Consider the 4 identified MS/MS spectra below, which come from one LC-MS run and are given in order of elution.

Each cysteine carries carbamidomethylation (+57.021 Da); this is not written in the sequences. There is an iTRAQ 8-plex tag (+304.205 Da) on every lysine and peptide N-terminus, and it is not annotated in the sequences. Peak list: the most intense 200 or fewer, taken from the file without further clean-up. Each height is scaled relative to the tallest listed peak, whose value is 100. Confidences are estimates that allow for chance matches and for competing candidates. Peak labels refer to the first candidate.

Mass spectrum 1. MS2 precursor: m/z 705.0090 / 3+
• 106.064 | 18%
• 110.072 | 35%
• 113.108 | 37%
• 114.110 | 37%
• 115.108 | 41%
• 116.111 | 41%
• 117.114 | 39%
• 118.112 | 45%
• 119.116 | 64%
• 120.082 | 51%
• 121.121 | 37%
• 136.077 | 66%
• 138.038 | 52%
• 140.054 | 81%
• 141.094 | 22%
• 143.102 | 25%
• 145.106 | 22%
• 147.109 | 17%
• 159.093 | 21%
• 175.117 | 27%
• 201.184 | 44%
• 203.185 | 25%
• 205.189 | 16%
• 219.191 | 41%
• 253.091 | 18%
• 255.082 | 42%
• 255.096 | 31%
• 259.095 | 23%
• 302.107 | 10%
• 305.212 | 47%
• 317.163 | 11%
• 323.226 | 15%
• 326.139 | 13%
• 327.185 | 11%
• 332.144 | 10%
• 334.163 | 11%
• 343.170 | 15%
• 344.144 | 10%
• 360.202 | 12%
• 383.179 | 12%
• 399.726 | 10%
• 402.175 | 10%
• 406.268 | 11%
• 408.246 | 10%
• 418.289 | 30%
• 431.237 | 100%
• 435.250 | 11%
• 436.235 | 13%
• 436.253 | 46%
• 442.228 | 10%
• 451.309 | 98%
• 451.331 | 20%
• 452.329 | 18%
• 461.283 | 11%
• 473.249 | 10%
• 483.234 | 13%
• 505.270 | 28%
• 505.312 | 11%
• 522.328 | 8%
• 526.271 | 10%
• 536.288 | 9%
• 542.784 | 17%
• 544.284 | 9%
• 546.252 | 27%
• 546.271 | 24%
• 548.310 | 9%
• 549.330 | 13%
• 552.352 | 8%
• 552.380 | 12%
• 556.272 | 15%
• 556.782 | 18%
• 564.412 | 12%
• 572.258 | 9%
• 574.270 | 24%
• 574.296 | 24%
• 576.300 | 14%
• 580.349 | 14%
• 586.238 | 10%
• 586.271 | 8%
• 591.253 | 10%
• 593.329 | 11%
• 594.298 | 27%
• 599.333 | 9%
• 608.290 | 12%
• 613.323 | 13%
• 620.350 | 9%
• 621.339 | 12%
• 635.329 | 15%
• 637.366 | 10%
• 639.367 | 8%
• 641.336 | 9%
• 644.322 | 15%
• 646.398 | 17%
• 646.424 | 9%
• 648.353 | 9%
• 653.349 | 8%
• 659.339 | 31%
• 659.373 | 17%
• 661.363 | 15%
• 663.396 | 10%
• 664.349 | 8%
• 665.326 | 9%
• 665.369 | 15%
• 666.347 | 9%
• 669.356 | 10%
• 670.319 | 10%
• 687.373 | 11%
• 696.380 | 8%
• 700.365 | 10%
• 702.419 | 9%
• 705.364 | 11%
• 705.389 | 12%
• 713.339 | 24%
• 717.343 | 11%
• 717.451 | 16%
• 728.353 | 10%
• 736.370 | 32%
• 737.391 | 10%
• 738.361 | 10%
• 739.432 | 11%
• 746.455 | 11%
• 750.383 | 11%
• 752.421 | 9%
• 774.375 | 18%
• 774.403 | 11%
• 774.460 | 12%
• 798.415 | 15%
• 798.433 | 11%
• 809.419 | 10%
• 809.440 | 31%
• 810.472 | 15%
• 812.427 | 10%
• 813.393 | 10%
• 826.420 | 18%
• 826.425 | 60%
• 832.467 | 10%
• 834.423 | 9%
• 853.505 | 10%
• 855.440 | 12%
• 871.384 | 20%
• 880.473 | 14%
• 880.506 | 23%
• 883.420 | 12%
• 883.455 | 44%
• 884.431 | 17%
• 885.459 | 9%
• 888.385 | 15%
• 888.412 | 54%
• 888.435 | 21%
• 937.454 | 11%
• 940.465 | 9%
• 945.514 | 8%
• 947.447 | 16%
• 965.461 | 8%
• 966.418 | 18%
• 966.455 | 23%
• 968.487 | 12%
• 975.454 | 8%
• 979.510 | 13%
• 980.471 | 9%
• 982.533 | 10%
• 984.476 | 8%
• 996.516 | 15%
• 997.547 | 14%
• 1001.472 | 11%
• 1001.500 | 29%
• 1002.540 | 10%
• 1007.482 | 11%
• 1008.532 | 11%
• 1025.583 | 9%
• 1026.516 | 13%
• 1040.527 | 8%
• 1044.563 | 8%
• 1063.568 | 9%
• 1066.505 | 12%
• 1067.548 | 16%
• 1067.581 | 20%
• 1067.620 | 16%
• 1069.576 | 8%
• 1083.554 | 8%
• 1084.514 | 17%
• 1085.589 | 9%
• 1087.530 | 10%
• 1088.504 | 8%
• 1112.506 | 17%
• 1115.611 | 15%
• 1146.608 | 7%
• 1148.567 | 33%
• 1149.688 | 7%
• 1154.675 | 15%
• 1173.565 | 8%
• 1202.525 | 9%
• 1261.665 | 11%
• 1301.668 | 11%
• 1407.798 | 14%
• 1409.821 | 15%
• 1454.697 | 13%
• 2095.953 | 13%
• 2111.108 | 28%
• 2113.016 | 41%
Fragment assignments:
175.117: y1 +R
665.326: y5
940.465: y7 +QF
1087.530: y8 +F
670.319: y10++ +HD
436.253: b1 +M
661.363: b3 +PQ
774.460: b4 +L
1026.516: b6 +HD
1301.668: b8 +FQ
798.415: b10++ +FF
855.440: b11++ +N
1008.532: b6-H2O
505.312: a2
746.455: a4
110.072: immonium H
305.212: cleaved tag
113.108: tag reporter
114.110: tag reporter
115.108: tag reporter
116.111: tag reporter
117.114: tag reporter
118.112: tag reporter
119.116: tag reporter
121.121: tag reporter
Peptide call: MPQLHDFQFFNTQR, probability 0.90

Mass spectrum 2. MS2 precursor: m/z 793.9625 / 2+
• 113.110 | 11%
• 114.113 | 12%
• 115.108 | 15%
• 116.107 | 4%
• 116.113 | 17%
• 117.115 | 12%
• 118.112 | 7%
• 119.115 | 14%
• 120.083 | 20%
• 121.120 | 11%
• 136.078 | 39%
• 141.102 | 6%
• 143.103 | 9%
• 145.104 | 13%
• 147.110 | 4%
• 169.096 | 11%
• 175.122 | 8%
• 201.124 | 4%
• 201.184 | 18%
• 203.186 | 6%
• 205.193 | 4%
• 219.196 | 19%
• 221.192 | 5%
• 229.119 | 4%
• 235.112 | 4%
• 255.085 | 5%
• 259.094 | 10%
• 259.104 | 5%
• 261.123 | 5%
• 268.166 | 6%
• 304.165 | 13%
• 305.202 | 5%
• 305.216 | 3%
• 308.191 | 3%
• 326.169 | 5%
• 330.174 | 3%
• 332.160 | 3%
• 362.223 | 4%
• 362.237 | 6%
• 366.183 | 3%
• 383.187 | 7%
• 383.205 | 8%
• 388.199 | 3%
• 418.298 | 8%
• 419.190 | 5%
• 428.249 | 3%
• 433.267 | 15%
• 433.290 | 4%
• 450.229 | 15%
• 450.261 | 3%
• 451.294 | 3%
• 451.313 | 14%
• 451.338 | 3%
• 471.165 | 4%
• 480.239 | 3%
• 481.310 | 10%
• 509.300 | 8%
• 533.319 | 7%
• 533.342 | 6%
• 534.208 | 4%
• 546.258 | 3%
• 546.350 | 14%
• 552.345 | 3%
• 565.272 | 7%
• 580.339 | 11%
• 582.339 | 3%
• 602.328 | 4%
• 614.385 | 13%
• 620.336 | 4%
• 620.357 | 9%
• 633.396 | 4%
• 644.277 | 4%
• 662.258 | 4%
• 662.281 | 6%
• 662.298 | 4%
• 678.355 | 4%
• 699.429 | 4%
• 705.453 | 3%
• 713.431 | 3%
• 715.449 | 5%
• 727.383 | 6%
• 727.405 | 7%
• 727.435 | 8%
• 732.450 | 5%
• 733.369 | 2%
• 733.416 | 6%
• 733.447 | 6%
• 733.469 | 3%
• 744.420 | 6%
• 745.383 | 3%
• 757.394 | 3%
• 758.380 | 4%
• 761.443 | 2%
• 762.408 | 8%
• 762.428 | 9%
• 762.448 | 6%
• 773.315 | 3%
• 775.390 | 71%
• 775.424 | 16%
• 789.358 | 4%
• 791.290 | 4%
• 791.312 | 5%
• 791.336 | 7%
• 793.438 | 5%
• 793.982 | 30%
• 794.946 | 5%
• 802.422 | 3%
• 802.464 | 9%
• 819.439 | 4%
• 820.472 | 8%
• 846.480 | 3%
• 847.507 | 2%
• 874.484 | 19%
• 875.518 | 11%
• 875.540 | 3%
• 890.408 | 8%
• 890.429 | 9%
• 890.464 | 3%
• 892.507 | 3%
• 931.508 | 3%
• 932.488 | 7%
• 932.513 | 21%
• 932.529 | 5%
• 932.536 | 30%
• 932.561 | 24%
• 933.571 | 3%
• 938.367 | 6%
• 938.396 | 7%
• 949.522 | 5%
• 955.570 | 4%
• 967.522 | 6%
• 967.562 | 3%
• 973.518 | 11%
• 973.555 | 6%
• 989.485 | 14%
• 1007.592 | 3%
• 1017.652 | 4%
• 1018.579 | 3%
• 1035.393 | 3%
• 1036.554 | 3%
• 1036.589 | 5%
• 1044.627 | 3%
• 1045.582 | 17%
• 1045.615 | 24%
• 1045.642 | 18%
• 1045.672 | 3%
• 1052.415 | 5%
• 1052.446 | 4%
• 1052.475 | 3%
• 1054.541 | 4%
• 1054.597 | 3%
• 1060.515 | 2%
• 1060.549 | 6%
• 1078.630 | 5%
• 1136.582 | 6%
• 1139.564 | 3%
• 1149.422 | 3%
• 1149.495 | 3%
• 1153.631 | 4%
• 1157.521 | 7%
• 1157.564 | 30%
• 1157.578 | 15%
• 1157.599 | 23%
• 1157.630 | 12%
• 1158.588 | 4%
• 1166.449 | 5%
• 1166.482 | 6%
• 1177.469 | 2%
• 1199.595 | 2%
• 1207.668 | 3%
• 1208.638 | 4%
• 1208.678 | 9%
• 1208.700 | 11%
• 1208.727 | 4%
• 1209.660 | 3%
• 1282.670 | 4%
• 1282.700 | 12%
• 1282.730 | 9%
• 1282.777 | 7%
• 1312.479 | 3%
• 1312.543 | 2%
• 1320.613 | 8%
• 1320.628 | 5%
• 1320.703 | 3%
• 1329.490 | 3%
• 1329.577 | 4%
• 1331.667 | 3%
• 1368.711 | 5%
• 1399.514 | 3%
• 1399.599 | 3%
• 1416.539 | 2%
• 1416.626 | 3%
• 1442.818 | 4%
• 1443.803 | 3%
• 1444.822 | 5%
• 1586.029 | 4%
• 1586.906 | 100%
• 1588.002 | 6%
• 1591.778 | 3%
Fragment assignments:
451.313: y1 +K
614.385: y2 +Y
1007.592: y5 +FFV
1078.630: y6 +A
362.237: b1 +G
509.300: b2 +F
580.339: b3 +A
727.405: b4 +F
874.484: b5 +F
973.555: b6 +V
1208.678: y7-NH3
481.310: a2
552.345: a3
136.078: immonium Y
305.216: cleaved tag
113.110: tag reporter
114.113: tag reporter
115.108: tag reporter
116.107: tag reporter
116.113: tag reporter
117.115: tag reporter
118.112: tag reporter
119.115: tag reporter
121.120: tag reporter
Peptide call: GFAFFVYK, probability 0.90

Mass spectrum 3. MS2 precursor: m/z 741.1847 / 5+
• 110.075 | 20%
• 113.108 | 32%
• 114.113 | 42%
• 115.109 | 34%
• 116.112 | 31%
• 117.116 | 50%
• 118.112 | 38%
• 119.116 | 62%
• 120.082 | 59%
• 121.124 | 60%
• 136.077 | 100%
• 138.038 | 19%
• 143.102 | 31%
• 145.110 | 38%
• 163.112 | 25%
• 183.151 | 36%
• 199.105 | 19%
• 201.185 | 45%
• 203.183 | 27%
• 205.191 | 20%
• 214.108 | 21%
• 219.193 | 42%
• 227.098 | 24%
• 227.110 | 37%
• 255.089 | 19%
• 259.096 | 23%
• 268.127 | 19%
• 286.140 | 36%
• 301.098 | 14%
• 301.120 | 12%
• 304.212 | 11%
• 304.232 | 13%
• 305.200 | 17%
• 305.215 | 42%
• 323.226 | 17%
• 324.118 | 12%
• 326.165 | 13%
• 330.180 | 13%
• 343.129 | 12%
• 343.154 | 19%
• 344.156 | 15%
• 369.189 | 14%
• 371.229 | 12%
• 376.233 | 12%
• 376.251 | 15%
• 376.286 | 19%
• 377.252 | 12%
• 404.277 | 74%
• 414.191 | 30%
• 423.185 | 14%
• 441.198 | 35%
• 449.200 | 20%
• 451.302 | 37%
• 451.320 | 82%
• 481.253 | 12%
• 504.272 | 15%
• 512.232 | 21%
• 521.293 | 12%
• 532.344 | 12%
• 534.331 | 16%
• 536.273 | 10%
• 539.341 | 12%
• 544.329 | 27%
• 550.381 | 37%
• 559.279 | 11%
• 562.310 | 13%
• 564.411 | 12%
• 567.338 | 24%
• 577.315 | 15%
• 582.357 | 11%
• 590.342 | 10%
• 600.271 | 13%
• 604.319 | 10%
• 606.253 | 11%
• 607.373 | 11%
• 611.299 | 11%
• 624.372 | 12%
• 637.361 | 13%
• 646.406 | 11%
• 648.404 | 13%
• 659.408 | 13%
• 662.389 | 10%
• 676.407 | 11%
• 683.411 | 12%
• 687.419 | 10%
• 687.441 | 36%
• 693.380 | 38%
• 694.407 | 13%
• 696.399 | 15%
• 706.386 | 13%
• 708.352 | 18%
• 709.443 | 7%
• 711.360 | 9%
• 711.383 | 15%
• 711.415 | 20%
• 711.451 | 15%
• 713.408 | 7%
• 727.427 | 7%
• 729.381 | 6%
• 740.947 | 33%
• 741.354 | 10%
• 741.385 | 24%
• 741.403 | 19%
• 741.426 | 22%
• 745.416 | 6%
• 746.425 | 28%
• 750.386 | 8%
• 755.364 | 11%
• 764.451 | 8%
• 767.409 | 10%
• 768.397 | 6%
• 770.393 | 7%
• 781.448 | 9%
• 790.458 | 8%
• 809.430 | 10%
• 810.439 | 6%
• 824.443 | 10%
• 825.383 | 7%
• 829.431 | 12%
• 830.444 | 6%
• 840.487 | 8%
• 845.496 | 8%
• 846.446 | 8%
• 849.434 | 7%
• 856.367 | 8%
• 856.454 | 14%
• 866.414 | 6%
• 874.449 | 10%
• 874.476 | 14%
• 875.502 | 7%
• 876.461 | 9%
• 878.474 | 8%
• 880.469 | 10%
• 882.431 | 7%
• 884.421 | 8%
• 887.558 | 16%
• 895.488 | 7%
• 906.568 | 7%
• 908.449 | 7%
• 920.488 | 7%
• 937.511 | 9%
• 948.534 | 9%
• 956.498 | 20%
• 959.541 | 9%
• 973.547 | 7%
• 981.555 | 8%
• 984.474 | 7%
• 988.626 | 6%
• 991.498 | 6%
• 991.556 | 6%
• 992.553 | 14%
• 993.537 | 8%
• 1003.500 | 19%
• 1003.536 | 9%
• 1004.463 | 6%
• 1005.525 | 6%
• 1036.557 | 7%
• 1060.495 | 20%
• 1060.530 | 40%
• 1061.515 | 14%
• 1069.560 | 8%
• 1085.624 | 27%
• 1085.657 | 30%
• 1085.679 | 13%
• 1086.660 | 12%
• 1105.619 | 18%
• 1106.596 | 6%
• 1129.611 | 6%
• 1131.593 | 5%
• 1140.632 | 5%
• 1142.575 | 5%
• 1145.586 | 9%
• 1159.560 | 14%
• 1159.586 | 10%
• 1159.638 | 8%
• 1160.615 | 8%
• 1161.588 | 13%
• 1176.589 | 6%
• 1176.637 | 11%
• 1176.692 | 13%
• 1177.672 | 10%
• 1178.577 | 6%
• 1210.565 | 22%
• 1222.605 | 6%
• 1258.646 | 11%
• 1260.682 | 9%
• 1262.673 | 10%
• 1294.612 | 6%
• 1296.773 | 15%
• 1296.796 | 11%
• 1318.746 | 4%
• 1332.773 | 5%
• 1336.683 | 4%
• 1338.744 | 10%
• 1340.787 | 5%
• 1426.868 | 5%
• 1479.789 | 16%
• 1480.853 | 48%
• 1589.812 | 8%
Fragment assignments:
451.320: y1 +K
550.381: y2 +V
687.441: y3 +H
887.558: y5 +SL
1085.657: y7 +PT
648.404: y9++ +PL
404.277: b1 +V
567.338: b2 +Y
624.372: b3 +G
711.383: b4 +S
874.476: b5 +Y
1003.500: b6 +E
1060.530: b7 +G
1159.586: b8 +V
1258.646: b9 +V
534.331: y7-H2O++
693.380: b4-H2O
856.454: b5-H2O
376.286: a1
539.341: a2
1131.593: a8
268.127: internal EGV-H2O
286.140: internal EGV
441.198: internal VEDP
449.200: internal YEGV
512.232: internal PEVDA
611.299: internal PEVDAV
136.077: immonium Y
113.108: tag reporter
114.113: tag reporter
115.109: tag reporter
116.112: tag reporter
117.116: tag reporter
118.112: tag reporter
119.116: tag reporter
1086.660: y7 isotope
Peptide call: VYGSYEGVVEDPEVDAVYMPLPTSLHVK, probability 0.90

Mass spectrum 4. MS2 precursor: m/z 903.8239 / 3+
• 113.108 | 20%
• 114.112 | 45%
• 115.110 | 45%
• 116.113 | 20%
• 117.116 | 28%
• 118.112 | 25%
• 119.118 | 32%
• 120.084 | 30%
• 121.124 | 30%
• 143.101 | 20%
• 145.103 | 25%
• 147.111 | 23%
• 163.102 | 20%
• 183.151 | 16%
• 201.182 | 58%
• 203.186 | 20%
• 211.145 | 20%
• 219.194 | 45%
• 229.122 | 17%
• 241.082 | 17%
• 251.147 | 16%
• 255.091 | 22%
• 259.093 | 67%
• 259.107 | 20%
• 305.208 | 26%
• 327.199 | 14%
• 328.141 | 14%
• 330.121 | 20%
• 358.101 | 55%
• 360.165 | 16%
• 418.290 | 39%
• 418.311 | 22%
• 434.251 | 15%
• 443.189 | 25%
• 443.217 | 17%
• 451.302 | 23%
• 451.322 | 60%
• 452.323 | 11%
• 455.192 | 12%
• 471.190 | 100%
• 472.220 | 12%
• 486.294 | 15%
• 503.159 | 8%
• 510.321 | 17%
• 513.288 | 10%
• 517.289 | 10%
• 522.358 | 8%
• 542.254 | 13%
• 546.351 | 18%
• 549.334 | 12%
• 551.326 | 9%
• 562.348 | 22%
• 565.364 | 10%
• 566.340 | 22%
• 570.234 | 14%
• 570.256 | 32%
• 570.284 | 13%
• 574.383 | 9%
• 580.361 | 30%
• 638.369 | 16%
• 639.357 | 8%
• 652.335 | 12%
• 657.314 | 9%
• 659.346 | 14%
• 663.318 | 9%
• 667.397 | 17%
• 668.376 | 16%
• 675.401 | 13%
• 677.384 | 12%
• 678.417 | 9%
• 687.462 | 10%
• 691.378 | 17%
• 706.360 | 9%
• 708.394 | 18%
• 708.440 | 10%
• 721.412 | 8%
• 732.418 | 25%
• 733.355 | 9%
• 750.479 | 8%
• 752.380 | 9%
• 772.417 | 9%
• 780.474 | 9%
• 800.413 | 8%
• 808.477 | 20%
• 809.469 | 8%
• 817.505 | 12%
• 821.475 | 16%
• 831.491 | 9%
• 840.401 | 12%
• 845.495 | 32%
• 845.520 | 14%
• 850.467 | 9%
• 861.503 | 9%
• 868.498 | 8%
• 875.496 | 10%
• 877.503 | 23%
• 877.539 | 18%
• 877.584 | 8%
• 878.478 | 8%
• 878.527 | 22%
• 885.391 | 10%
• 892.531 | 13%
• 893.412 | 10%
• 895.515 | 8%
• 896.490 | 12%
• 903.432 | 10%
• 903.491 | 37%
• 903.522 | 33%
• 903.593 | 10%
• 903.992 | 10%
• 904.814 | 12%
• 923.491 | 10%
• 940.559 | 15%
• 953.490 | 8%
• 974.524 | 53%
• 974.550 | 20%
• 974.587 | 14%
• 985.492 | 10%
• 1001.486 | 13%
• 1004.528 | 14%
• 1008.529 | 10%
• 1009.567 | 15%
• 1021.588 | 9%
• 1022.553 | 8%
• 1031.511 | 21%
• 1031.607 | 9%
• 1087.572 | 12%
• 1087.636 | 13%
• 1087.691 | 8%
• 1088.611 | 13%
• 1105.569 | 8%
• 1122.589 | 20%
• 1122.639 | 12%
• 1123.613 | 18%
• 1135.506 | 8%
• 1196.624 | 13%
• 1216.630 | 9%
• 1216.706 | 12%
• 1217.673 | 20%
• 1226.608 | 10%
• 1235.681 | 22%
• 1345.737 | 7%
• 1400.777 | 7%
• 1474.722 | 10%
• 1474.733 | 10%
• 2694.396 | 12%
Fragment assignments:
451.322: y1 +K
580.361: y2 +E
892.531: y5 +ALQ
1021.588: y6 +E
1235.681: y8 +DV
418.290: b1 +I
546.351: b2 +Q
675.401: b3 +E
732.418: b4 +G
845.495: b5 +L
974.550: b6 +E
1087.636: b7 +L
1345.737: b9 +EE
1474.733: b10 +E
562.348: y2-H2O
1217.673: y8-H2O
817.505: a5
113.108: tag reporter
114.112: tag reporter
115.110: tag reporter
116.113: tag reporter
117.116: tag reporter
118.112: tag reporter
119.118: tag reporter
452.323: y1 isotope
Peptide call: IQEGLELEEEDVEALQEK, probability 0.99

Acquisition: The sample material stems from Arachis hypogaea. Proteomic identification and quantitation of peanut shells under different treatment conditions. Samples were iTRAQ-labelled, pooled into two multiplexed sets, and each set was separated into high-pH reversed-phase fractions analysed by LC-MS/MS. The sample: run type: fraction series; material: shell; extract: high-pH reversed-phase peptide fraction; itraq channels: mixed treatment conditions. The proteins were cleaved with trypsin. Spectra from TripleTOF 5600.